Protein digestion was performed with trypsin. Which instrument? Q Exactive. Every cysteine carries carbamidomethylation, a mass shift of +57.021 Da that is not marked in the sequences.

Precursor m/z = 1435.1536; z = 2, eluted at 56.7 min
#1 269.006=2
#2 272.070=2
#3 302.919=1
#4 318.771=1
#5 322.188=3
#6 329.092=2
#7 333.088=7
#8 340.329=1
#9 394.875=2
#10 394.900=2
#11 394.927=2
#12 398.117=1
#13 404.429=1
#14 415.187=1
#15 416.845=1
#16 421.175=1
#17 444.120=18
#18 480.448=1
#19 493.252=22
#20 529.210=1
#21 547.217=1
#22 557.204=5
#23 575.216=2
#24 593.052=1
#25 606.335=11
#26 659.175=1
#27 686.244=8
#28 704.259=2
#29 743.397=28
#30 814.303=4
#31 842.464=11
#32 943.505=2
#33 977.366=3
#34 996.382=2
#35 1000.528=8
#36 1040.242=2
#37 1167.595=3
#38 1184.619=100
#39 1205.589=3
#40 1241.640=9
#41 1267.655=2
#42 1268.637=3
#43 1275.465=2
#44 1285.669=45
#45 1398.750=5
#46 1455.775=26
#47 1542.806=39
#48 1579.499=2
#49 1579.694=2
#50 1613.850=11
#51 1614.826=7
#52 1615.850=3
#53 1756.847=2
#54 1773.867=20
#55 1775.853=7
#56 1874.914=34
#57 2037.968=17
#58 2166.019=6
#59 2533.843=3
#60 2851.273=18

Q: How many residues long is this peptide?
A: 26 residues long.

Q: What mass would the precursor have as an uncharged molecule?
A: By the relation M = (m/z − 1.00728) × 2, M is 2868.293 Da.

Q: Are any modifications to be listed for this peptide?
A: Nope.

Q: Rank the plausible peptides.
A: {"ECGDLEQYTCASGITPSGTVHIGNFR": "very strong, 99%"}

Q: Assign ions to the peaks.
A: y11 = 1184.62, y12 = 1285.67, y15 = 1542.81, y18 = 1874.91, y6 = 743.40, y14 = 1455.78, y4 = 493.25, y17 = 1773.87, b4-H2O = 444.12, y19 = 2037.97, y5 = 606.34, y7 = 842.46, y16 = 1613.85, b6-H2O = 686.24, y9 = 1000.53, internal-CGD = 333.09, y20 = 2166.02, y13 = 1398.75, b5-H2O = 557.20, b7-H2O = 814.30, y2 = 322.19, y11-NH3 = 1167.60, y12-NH3 = 1268.64, b8-H2O = 977.37, y17-NH3 = 1756.85, b5 = 575.22, y12-H2O = 1267.66, b3-H2O = 329.09, b2-H2O = 272.07, b6 = 704.26, y8 = 943.51, a5 = 547.22, internal-EQY = 421.18

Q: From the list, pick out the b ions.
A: b5 and b6.

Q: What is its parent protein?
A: Lysine--tRNA ligase (lysS, A0AAE6IV12, Treponema phagedenis), residues 21 to 46.